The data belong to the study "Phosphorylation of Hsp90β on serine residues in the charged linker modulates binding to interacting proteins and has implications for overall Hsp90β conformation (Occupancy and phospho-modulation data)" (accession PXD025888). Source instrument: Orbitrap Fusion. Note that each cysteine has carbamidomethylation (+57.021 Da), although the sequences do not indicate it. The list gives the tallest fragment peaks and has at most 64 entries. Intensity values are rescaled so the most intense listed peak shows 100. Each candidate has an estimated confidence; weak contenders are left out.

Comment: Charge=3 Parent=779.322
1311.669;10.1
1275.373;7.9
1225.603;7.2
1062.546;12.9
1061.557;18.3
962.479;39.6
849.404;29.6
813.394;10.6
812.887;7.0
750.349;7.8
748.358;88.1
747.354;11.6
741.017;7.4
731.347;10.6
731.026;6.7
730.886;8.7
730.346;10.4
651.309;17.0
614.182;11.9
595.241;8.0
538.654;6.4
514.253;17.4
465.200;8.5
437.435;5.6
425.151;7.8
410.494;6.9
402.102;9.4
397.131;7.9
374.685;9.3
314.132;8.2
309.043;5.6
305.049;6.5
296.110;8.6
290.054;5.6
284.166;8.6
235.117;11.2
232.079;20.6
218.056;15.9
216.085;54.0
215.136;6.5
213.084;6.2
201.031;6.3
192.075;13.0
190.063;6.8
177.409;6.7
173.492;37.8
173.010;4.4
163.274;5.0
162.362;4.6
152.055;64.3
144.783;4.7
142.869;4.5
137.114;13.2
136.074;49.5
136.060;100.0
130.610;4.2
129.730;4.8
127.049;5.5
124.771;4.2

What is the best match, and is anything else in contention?
GCDS[Phospho]PDPDTSYVLTPHTEEK[Label:13C(6)15N(2)] [98%]

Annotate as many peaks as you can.
136.074	immonium Y
137.114	y1-H2O
190.063	a2
213.084	int PD
215.136	int LT
218.056	b2
235.117	int PH
284.166	y2
314.132	int PDT
374.685	y6(2+)
402.102	b4-H3PO4
465.200	int PHTE
514.253	y4
614.182	b6-H3PO4
651.309	y5
730.346	y6-H2O
731.347	y6-NH3
748.358	y6
812.887	y14(2+)
813.394	y14(2+) 13C
849.404	y7
962.479	y8
1061.557	y9
1062.546	y9 13C
1275.373	b11
1311.669	y11

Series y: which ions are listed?
y2, y4, y5, y6, y7, y8, y9, y11 and y14.

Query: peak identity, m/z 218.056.
mz=218.056; ion=b2; description=the first 2 residues (GC), charge 1+